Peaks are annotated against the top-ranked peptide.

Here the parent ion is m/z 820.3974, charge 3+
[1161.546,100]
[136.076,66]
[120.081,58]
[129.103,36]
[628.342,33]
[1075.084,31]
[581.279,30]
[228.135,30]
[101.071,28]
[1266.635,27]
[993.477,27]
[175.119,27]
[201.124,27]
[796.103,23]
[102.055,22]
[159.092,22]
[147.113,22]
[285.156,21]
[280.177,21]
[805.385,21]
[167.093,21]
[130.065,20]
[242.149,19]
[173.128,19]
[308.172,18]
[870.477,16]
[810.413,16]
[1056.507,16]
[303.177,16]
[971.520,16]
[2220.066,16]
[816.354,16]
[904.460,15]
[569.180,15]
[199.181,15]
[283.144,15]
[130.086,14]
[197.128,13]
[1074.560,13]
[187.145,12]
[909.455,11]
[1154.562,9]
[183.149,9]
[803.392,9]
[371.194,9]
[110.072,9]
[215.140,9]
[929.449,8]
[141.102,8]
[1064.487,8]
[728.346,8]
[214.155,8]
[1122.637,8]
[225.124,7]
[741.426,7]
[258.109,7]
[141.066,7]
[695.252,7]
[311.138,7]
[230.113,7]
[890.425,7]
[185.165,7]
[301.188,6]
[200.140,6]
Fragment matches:
101.071 → immonium Q
102.055 → immonium E
129.103 → y1-H2O
130.086 → y1-NH3
147.113 → y1
167.093 → y3++
371.194 → int QLE
581.279 → y11++
805.385 → y7
816.354 → b7
929.449 → b8
1064.487 → y10
1161.546 → y11
Top hit: VC(cam)QLEADLQQLPAGMETEIGEK, strong
Modifications: carbamidomethylation on C2
Molecular formula: C103H171N27O38S2
Theoretical neutral mass: 2458.1720 Da
Bond coverage: 7 of 21
Protein's organism: Trypanosoma brucei

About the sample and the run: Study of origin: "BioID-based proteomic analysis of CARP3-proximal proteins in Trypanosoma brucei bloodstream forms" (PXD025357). This one is from Trypanosoma brucei. Sample details: material: cells; time: bloodstream form. enzyme=trypsin. Data were collected on Q Exactive. Note that fragments of known charge are reported as if singly charged.